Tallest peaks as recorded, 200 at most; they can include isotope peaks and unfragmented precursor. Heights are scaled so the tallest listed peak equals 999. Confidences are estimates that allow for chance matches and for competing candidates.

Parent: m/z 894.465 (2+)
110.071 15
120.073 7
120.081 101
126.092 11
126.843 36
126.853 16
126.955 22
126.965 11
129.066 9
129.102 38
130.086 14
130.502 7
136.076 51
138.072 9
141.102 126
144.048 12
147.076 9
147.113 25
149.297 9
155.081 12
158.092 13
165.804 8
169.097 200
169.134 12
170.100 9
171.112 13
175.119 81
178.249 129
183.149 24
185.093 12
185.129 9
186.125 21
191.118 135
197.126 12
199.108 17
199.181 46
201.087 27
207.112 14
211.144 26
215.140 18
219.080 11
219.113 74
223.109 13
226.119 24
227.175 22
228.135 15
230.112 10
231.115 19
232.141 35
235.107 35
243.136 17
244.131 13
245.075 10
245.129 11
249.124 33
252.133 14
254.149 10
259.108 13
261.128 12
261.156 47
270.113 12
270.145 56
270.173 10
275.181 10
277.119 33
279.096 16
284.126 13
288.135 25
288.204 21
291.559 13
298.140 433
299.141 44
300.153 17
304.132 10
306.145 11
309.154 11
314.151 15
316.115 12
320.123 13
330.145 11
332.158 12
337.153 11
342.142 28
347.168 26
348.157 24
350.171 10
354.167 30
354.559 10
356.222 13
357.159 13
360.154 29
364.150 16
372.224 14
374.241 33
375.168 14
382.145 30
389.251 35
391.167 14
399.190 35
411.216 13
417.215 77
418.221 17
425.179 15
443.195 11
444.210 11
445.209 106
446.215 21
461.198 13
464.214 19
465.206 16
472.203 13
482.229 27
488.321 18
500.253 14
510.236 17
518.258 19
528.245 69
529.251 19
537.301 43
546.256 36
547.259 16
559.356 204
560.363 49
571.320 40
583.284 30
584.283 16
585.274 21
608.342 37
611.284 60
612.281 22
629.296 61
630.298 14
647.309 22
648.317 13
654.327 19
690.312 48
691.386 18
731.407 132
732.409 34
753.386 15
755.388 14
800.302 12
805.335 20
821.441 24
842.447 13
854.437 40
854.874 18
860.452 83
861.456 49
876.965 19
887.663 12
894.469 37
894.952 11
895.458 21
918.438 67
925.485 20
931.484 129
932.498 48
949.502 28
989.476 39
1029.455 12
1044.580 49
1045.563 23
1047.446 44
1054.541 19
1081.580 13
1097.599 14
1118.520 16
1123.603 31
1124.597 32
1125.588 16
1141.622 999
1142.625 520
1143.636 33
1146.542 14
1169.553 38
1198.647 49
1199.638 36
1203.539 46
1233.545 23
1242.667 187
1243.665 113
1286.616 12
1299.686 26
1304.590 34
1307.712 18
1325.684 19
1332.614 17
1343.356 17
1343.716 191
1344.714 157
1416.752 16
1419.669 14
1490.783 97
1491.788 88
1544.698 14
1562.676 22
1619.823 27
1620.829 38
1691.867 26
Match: PAEFTTPLAEGDAVTLR [high]
Elemental formula: C79H126N20O27
Monoisotopic mass: 1786.9101 Da
Share of listed intensity explained: 64%
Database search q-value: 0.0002
Neutral mass: 1786.915 Da
Stretches of unproven order: P1-A2, G11-D12
Fragment assignments:
m/z 120.08: imm. F
m/z 141.10: a2+
m/z 158.09: y1-NH3+
m/z 169.10: b2+
m/z 170.10: b2+ isotope
m/z 171.11: int. AV
m/z 175.12: y1+
m/z 183.15: int. PL-CO
m/z 185.13: int. LA
m/z 197.13: int. TL-H2O
m/z 199.11: int. TP
m/z 201.09: int. AE
m/z 211.14: int. PL
m/z 215.14: int. TL
m/z 231.12: int. FT-H2O
m/z 249.12: int. FT
m/z 259.11: int. EF-H2O
m/z 270.15: a3+
m/z 277.12: int. EF
m/z 288.20: y2+
m/z 298.14: b3+
m/z 299.14: b3+ isotope
m/z 300.15: int. TTP
m/z 330.15: int. AEF-H2O
m/z 332.16: int. FTT-H2O
m/z 348.16: int. AEF
m/z 350.17: int. FTT
m/z 372.22: y3-NH3+
m/z 389.25: y3+
m/z 417.22: a4+
m/z 418.22: a4+ isotope
m/z 445.21: b4+
m/z 446.22: b4+ isotope
m/z 488.32: y4+
m/z 518.26: a5+
m/z 528.25: b5-H2O+
m/z 529.25: b5-H2O+ isotope
m/z 546.26: b5+
m/z 547.26: b5+ isotope
m/z 559.36: y5+
m/z 560.36: y5+ isotope
m/z 571.32: y11++
m/z 629.30: b6-H2O+
m/z 630.30: b6-H2O+ isotope
m/z 647.31: b6+
m/z 648.32: b6+ isotope
m/z 731.41: y7+
m/z 732.41: y7+ isotope
m/z 842.45: y8-H2O+
m/z 860.45: y8+
m/z 861.46: y8+ isotope
m/z 894.47: precursor++
m/z 931.48: y9+
m/z 1044.58: y10+
m/z 1123.60: y11-H2O+
m/z 1124.60: y11-NH3+
m/z 1141.62: y11+
m/z 1142.63: y11+ isotope
m/z 1143.64: y11+ 2nd isotope
m/z 1242.67: y12+
m/z 1243.67: y12+ isotope
m/z 1343.72: y13+
m/z 1344.71: y13+ isotope
m/z 1490.78: y14+
m/z 1491.79: y14+ isotope
m/z 1619.82: y15+
m/z 1620.83: y15+ isotope

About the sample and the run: Source organism: Moorella thermoacetica ATCC 39073. Recorded for this sample: strain: ATCC 39073. Digestion enzyme: trypsin. The spectra come from Orbitrap Fusion Lumos, and fragmentation was by HCD.